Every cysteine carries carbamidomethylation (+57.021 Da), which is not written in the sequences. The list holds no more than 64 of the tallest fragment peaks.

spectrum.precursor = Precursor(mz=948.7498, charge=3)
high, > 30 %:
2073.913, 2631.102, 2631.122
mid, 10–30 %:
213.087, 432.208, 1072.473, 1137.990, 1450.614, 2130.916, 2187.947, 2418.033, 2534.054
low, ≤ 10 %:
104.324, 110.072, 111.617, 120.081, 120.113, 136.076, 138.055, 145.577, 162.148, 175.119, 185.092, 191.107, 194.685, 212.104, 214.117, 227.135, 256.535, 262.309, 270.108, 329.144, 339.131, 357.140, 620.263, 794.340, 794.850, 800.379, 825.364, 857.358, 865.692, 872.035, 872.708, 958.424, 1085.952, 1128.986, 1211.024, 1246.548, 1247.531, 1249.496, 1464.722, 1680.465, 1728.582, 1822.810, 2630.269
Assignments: 175.119 -> y1, 800.379 -> y6, 958.424 -> y8, 1072.473 -> y10, 1246.548 -> y12, 1450.614 -> y14, 794.340 -> y15^2, 2073.913 -> y21, 2130.916 -> y22, 2187.947 -> y23, 1137.990 -> y24^2, 2534.054 -> y27, 2631.122 -> y28, 214.117 -> b3, 620.263 -> y5-17, 1085.952 -> y23-17^2, 1128.986 -> y24-18^2, 185.092 -> internal-PD-28, 213.087 -> internal-PD, 270.108 -> internal-PDG, 357.140 -> internal-PDGS, 110.072 -> H immonium, 120.081 -> F immonium, 136.076 -> Y immonium
Shortlist:
1) GGVPDGSSGGPGGAGFHGFSSGGGTYNFSNR (probable)
Modified residues: none
Calculated mass: 2843.2284 Da
Intensity explained: 69%
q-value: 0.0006
Source protein: Chaperone protein DNAJ, putative (Tb10.6k15.2000, Q38AB7)
Residues: 76-106
Observed mass: 2843.228 Da

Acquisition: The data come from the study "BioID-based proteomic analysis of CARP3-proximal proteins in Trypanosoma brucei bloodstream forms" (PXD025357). Organism: Trypanosoma brucei. Conditions of this sample: material: cells; time: bloodstream form. The proteins had been digested by trypsin. The experiment used Q Exactive as its mass spectrometer. The peak lists were processed by MaxQuant, which moves fragments of known charge to their 1+ m/z.